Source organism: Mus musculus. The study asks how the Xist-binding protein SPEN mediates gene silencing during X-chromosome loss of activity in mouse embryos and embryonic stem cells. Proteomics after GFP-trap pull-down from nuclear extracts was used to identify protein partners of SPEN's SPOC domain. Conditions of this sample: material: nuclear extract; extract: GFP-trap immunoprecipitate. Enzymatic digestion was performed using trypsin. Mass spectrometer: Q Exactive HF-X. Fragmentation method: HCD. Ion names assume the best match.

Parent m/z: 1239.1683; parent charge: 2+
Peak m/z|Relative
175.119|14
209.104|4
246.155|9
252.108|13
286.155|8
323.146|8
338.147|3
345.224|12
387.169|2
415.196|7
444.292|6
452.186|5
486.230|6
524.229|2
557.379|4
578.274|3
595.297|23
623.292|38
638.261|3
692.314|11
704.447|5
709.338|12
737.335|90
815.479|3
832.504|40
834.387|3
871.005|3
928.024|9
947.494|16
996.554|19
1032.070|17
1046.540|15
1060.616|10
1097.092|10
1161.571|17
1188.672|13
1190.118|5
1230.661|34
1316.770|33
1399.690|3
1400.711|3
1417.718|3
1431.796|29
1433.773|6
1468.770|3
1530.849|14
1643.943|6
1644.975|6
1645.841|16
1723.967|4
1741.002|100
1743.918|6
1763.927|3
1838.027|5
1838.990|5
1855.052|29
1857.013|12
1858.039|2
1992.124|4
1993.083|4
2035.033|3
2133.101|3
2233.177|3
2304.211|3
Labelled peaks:
mz,ion
175.119,y(1) +R
246.155,y(2) +A
345.224,y(3) +V
444.292,y(4) +V
557.379,y(5) +L
704.447,y(6) +F
832.504,y(7) +Q
1060.616,y(9) +ID
1188.672,y(10) +Q
1316.770,y(11) +K
1431.796,y(12) +D
1530.849,y(13) +V
1643.943,y(14) +L
1741.002,y(15) +P
871.005,y(15)^2+
1855.052,y(16) +N
928.024,y(16)^2+
996.554,y(17)^2+ +H
1032.070,y(18)^2+ +A
286.155,b(2) +VW
415.196,b(3) +E
486.230,b(4) +A
623.292,b(5) +H
737.335,b(6) +N
834.387,b(7) +P
1046.540,b(9) +LV
1161.571,b(10) +D
1417.718,b(12) +KQ
1645.841,b(14) +ID
2133.101,b(18)
815.479,y(7)-NH3
1723.967,y(15)-NH3
1838.027,y(16)-NH3
595.297,a(5)
709.338,a(6)
1230.661,p-NH3^2+
209.104,AH internal
252.108,HN internal
323.146,AHN internal
338.147,EAH internal
387.169,WEA internal
452.186,EAHN internal
Call: VWEAHNPLVDKQIDQFLVVAR
ID confidence: confident
Modifications: none | Elemental formula: C114H177N31O31 | Matched intensity: 86% | Cleavages seen: 18 of 20 | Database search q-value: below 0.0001 | From protein: Metastasis-associated protein MTA1 (Mta1, Q8K4B0) | Stretches of unproven order: V1-W2, I13-D14